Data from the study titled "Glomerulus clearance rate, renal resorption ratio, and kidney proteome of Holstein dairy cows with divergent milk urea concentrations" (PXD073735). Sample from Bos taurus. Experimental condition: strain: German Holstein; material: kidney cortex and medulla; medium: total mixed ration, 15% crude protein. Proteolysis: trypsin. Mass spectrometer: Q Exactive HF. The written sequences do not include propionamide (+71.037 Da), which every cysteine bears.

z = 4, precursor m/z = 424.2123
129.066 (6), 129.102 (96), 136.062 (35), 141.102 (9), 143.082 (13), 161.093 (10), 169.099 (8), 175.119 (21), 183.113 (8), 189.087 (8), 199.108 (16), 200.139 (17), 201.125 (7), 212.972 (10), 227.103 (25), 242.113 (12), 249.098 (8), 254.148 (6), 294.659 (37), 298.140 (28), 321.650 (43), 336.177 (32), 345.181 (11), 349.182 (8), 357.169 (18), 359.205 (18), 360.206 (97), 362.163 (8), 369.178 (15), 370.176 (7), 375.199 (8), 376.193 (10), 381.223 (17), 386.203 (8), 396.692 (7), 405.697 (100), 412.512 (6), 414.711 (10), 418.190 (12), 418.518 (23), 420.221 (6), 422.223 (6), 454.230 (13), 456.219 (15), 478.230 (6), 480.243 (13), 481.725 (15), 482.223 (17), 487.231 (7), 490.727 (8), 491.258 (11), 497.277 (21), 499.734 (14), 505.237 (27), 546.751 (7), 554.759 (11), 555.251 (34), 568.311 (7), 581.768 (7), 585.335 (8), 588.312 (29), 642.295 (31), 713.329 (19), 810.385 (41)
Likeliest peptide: AKPEAAQSTPAHENSR
Reliability: firm, 99%
Close rivals: nothing close
Mods: none
Matched intensity: 51%
Cleavages seen: 12 of 15
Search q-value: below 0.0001
Protein: Coronin-7 (CORO7, Q0V8F1)
Order not shown by the fragments: A1-K2, P3-A5
Ions assigned: 141.10 internal-PA-CO, 143.08 internal-AA, 161.09 internal-ST-CO, 169.10 internal-PA, 175.12 y1, 183.11 b2-NH3, 189.09 internal-ST, 199.11 internal-TP, 200.14 b2, 227.10 internal-PE, 298.14 internal-PEA, 321.65 y5(2+), 357.17 y6(2+), 369.18 internal-PEAA, 376.19 y3, 396.69 y7-H2O(2+), 405.70 y7(2+), 456.22 y8(2+), 478.23 b14(3+), 480.24 b5-NH3, 487.23 y4-H2O, 490.73 y9-H2O(2+), 491.26 b10(2+), 497.28 b5, 499.73 y9(2+), 505.24 y4, 554.76 y10-H2O(2+), 555.25 y10-NH3(2+), 568.31 b6, 642.30 y5, 713.33 y6, 810.39 y7